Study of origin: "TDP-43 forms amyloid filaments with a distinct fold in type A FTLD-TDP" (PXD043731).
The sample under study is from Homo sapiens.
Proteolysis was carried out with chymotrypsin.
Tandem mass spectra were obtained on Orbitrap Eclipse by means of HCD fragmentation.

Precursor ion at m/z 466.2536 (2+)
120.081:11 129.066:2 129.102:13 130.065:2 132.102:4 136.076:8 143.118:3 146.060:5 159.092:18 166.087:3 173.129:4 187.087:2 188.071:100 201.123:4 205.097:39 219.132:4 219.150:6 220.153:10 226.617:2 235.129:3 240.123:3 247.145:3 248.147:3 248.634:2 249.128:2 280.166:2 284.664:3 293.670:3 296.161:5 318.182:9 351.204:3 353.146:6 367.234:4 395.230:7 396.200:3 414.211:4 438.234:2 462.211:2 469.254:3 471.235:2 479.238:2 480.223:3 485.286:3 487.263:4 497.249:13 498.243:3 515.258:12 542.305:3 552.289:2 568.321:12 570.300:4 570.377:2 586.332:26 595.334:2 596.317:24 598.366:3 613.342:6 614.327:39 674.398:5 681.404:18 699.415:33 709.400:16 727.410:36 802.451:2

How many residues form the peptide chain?
It has 7 residues.

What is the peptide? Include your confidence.
EQRTVLW
Conf.: firm, 99%

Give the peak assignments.
205.097 [y1], 614.327 [b5], 727.410 [b6], 699.415 [a6], 586.332 [a5], 596.317 [b5-H2O], 159.092 [immonium W], 709.400 [b6-H2O], 497.249 [b4-H2O], 515.258 [b4], 318.182 [y2], 674.398 [y5], 487.263 [a4], 414.211 [b3], 396.200 [b3-H2O], 485.286 [internal QRTV], 802.451 [y6], 249.128 [b4-H2O^2+], 187.087 [y1-H2O]